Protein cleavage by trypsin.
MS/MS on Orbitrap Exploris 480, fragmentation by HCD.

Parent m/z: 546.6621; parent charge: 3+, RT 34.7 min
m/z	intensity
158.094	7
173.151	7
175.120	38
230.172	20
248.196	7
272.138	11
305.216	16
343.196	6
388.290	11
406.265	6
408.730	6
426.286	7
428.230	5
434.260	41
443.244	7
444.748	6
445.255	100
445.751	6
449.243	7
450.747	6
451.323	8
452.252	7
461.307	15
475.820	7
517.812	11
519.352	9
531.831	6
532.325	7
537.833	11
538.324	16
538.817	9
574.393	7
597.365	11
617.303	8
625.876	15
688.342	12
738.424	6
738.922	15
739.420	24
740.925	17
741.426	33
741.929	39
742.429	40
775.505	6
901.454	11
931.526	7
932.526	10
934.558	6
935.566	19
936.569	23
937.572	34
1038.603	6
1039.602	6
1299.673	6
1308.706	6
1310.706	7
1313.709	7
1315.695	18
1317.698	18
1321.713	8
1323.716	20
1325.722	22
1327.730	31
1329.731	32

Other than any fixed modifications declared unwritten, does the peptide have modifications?
Yes, this peptide has a TMTpro tag on the N-terminus and a TMTpro tag on K1.

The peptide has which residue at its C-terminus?
Arginine, R.

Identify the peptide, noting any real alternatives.
(+304.21)-K(+304.21)NVAGDGVNR
Chance of being right: 99%

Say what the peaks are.
175.12	y1
445.26	y4
617.30	y6
688.34	y7
901.45	y9
426.29	b2^2
475.82	b3^2
597.37	b6^2
625.88	b7^2
158.09	y1-NH3
272.14	y2-NH3
428.23	y4-NH3
305.22	tag ion

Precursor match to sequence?
m/z (calc) = 546.6575; error = +8.5 ppm.

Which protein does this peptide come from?
Rabphilin-3A (Rph3a, P47708), residues 84 to 93.